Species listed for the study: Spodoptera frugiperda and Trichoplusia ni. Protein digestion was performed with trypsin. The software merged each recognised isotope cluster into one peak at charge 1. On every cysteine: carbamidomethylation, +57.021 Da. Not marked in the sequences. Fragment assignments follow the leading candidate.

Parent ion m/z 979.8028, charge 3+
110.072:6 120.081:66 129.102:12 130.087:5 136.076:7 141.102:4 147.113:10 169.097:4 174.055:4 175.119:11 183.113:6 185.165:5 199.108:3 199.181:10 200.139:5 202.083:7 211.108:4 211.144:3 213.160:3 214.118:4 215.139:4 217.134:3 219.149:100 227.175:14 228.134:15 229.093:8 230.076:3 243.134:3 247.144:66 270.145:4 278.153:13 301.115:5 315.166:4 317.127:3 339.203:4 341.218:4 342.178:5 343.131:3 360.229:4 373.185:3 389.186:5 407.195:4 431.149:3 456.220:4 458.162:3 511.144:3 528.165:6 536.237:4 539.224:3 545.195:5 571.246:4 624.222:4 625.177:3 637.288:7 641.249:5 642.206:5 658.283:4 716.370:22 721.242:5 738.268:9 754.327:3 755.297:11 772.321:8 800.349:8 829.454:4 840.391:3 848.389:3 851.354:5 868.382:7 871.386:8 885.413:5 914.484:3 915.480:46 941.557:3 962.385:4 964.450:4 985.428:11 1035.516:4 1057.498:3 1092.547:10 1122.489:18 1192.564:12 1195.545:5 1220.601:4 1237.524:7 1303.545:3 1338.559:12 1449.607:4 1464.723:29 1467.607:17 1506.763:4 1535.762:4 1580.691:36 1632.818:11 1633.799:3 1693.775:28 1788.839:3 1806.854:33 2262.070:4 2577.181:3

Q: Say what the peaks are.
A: y1 +K (147.113) | y2 +M (278.153) | y3 +E (407.195) | y4 +E (536.237) | y5 +T (637.288) | y6 +Y (800.349) | y7 +A (871.386) | y8 +N (985.428) | y9 +H (1122.489) | y10 +D (1237.524) | y11 +T (1338.559) | y12 +E (1467.607) | y13 +L (1580.691) | y14 +I (1693.775) | y15 +I (1806.854) | y19 (2262.070) | b2 +FV (247.144) | b3 +I (360.229) | y1-H2O (129.102) | y1-NH3 (130.087) | y3-H2O (389.186) | y12-H2O (1449.607) | y15-H2O (1788.839) | a2 (219.149) | int. VI-CO (185.165) | int. II-CO (199.181) | int. IN-CO (200.139) | int. NS (202.083) | int. VI (213.160) | int. LE-CO (215.139) | int. II (227.175) | int. IN (228.134) | int. NN (229.093) | int. DN (230.076) | int. LE (243.134) | int. INS (315.166) | int. NII (341.218) | int. NNI (342.178) | int. NSDN (431.149) | int. NNNI (456.220) | int. DNNN (458.162) | immonium H (110.072) | immonium F (120.081) | immonium Y (136.076)

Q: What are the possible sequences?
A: FVINSDNNNIIILETDHNAYTEEMK
How sure: almost certain, 99%